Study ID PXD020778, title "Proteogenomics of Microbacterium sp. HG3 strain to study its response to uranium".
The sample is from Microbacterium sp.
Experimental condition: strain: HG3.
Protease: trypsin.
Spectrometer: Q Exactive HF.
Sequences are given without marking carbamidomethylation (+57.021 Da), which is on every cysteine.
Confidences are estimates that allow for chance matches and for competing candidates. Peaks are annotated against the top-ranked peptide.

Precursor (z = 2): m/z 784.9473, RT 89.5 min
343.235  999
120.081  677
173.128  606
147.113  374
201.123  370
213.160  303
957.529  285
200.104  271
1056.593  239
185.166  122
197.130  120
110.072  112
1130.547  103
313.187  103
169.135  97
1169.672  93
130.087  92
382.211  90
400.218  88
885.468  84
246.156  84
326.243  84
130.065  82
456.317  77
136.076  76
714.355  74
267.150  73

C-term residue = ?
Lysine [K].

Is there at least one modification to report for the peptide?
None.

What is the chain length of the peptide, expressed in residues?
It has 15 residues.

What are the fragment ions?
y1 = 147.113, y3 = 343.235, y4 = 456.317, y9 = 957.529, y10 = 1056.593, y11 = 1169.672, b2 = 201.123, b4 = 400.218, y1-NH3 = 130.087, b4-H2O = 382.211, a2 = 173.128, internal-PV-CO = 169.135, internal-LV-CO = 185.166, internal-PV = 197.130, internal-AQ = 200.104, internal-LV = 213.160, internal-IAQ = 313.187

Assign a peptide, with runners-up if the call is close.
SIAQLVDSGELIPVK
Confidence: 0.99
Runners-up: none

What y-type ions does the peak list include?
y1, y3, y4, y9, y10 and y11.

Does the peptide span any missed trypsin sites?
Missed sites: 0.

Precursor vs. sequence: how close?
From the calculated m/z, 784.9483, an error of -1.3 ppm follows.

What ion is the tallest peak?
The signal at m/z 343.235 is annotated y3: the last 3 residues (PVK), charge 1+.